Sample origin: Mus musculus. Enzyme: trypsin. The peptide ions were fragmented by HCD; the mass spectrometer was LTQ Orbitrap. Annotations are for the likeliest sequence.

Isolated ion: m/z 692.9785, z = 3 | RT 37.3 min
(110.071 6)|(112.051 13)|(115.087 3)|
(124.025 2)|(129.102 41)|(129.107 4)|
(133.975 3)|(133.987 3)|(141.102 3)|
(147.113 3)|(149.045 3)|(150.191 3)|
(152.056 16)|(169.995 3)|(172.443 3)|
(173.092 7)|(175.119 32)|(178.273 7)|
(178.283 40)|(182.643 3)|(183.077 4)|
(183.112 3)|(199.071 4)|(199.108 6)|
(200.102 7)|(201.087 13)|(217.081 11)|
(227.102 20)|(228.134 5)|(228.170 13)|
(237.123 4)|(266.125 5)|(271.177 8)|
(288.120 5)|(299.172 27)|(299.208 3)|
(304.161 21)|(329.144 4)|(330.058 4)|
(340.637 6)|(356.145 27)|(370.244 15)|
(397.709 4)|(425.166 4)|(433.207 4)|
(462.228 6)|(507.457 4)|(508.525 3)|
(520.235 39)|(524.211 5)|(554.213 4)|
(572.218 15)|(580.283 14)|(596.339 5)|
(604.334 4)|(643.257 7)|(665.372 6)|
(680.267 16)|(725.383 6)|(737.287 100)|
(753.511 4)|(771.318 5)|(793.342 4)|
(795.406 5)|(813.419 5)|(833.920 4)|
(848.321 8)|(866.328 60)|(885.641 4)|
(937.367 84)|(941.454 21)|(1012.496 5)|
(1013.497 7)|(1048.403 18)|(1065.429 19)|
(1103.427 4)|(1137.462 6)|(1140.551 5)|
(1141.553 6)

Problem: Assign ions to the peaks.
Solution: 141.102 -> b3-H2O^2; 173.092 -> internal-EA-CO; 175.119 -> y1; 183.077 -> internal-EA-H2O; 199.071 -> internal-ES-H2O; 199.108 -> internal-PE-CO; 200.102 -> internal-AQ; 201.087 -> internal-EA; 217.081 -> internal-ES; 227.102 -> internal-PE; 228.170 -> b2; 271.177 -> internal-KAA; 288.120 -> internal-SEA; 299.208 -> b3; 304.161 -> y2; 329.144 -> internal-EAQ; 340.637 -> y5^2; 356.145 -> internal-PEE; 370.244 -> b4; 397.709 -> b8-H2O^2; 433.207 -> y3; 462.228 -> b9-H2O^2; 520.235 -> y4; 524.211 -> y9-H2O^2; 572.218 -> internal-PEESE; 596.339 -> b6; 643.257 -> internal-PEESEA; 680.267 -> y5; 725.383 -> b7; 737.287 -> y6; 848.321 -> y7-H2O; 866.328 -> y7; 937.367 -> y8; 941.454 -> b9; 1012.496 -> b10; 1048.403 -> y9-NH3; 1065.429 -> y9; 1140.551 -> b11; 1141.553 -> b11 13C

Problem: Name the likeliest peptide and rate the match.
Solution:
1. VKAAPEESEAQAEGC[+57.0215]SEER (high)